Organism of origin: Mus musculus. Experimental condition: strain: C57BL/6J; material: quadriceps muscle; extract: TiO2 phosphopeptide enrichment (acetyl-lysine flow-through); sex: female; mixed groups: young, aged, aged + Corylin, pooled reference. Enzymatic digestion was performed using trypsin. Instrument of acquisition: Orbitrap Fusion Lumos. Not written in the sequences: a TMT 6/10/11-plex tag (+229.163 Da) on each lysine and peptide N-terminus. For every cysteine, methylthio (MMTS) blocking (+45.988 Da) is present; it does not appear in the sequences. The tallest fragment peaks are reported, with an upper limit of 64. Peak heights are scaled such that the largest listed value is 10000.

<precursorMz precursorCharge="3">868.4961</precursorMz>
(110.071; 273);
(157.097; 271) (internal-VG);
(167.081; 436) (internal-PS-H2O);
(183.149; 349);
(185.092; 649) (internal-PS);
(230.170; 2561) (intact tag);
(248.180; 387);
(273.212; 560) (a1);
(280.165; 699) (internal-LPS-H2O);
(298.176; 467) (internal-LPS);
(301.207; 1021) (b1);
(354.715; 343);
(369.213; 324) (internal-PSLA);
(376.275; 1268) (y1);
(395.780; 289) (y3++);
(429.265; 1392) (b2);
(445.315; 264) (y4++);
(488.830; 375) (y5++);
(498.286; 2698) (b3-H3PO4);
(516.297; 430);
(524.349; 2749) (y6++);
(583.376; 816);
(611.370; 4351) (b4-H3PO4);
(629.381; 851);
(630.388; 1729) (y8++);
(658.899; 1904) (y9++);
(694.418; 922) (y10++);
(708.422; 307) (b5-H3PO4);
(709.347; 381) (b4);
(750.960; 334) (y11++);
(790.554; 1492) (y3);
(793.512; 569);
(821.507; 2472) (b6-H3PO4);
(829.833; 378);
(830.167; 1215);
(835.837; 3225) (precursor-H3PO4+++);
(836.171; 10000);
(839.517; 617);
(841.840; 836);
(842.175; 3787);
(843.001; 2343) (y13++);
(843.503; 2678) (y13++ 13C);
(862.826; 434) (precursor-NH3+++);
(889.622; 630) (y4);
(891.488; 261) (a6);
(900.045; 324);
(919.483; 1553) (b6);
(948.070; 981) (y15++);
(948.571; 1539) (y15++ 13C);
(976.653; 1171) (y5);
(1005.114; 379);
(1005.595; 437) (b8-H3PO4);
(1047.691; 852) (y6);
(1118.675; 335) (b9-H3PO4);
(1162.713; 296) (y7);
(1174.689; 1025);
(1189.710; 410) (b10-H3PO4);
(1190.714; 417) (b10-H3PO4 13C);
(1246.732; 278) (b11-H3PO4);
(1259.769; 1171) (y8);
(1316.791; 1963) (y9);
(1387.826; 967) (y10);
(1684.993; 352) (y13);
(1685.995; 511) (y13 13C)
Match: AQS[Phospho]LPLPSLAGPDASVGKK [99%]
Modifications: phosphorylation on S3; Elemental formula: C105[13C]12H199N25[15N]3O35P; Intensity explained: 70%; Backbone bonds with an ion: 14 of 18; Source protein: Spectrin beta chain (Sptb, Q3UGX2); Residues: 2298-2316; Taxon: Mus musculus; Precursor neutral mass: 2602.466 Da; Order taken from the database: S3-L4, P5-L6, P7-S8, G17-K18